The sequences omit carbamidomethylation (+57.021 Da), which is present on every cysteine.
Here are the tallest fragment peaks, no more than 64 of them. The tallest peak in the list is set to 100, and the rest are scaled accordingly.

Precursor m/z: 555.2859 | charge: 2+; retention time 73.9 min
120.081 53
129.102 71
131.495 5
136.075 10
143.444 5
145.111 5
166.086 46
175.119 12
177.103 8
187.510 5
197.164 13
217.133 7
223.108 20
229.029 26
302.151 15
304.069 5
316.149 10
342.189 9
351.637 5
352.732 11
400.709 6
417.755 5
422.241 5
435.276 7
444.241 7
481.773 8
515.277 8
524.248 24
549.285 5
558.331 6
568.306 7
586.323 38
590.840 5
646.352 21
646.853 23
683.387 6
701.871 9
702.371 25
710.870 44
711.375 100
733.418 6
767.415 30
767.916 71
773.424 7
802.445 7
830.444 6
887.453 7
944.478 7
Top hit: KTDVAAPFGGF
Est. probability: 99%
Runners-up: n/a
PTMs: none; Chemical formula: C52H76N12O15; Theoretical neutral mass: 1108.5553 Da; Error: +1.7 ppm; Share of listed intensity explained: 31%; Source protein: Cytosolic 10-formyltetrahydrofolate dehydrogenase (ALDH1L1, O75891); Observed mass: 1108.557 Da; Order not fixed by the main ion series: K1-V4
Annotation: imm(F) (120.081), y1 (166.086), b6 (586.323), y5 (524.248), y2 (223.108), int(PFG) (302.151), int(TDV) (316.149), b7^2 (342.189), b5 (515.277), b10 (944.478), a8 (802.445), b6-18 (568.306), b4 (444.241), b9 (887.453), b8 (830.444)

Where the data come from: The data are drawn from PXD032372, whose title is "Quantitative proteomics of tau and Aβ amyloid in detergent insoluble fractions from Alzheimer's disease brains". The specimen is from Homo sapiens. Experimental condition: material: frontal cortex; clinical group: Alzheimer's disease. Enzymatic digestion was performed using Lys-N. Peptides were fragmented with HCD and the spectra were recorded on Orbitrap Eclipse.